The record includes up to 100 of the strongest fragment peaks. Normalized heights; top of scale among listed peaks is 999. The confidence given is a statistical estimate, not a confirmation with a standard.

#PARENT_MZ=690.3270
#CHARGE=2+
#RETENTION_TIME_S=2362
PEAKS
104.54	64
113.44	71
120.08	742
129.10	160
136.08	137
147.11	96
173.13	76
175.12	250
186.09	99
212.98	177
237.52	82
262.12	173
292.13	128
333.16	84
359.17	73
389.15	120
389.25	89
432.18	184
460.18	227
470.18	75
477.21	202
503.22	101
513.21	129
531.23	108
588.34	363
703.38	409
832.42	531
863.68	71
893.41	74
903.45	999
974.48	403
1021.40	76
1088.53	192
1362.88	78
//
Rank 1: SGFNAAEDAQTLR
Chance of being right: 0.99
Molecular formula: C57H90N18O22
Explained intensity: 75%
Backbone bonds with an ion: 8 of 12
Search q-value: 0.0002
From protein: Annexin A4 (ANXA4, P13214)
Protein positions: 12-24
Residues the ladder does not order: S1-F3, A9-Q10, T11-L12
Matched peaks: y8 903.45, imm(F) 120.08, y7 832.42, y6 703.38, y9 974.48, y5 588.34, y1 175.12, b5-NH3 460.18, b5 477.21, y10 1088.53, int(FN) 262.12, b3 292.13, b4-NH3 389.15, b6-NH3 531.23, int(NA) 186.09, y3 389.25, int(FNA) 333.16

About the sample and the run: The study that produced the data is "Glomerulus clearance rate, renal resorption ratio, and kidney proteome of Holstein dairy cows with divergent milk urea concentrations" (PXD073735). Material from Bos taurus was analysed. Digestion was done with trypsin. Instrument = Q Exactive HF.